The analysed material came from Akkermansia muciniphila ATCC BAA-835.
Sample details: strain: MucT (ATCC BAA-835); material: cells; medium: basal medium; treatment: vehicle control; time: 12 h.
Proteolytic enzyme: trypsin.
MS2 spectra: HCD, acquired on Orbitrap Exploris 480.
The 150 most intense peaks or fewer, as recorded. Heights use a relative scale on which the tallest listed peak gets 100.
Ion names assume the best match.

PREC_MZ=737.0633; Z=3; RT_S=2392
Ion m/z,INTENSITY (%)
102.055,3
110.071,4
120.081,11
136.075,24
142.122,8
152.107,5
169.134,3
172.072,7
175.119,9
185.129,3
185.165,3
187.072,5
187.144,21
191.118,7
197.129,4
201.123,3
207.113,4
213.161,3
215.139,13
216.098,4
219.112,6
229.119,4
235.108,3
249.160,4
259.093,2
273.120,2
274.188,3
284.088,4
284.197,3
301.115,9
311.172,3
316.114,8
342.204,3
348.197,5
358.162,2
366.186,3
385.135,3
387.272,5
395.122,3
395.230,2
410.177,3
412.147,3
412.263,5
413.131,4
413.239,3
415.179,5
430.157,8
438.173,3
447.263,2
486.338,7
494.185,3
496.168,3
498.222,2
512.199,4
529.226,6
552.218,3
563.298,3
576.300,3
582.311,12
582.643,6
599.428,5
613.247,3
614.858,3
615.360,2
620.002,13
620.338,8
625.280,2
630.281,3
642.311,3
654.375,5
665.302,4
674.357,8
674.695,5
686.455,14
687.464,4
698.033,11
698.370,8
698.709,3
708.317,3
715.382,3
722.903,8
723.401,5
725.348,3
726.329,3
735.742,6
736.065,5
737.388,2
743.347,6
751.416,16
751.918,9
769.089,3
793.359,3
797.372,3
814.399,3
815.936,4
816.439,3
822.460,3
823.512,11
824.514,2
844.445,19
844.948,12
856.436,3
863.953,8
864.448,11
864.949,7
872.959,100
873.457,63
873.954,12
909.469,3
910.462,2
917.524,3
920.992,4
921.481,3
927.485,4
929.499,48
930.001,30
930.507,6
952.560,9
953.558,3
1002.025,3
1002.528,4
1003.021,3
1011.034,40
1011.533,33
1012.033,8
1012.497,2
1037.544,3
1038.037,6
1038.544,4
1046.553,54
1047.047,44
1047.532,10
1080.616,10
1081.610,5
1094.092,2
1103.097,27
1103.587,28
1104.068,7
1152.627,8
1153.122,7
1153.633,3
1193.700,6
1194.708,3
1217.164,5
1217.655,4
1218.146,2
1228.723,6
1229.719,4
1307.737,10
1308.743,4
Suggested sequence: no peptide assigned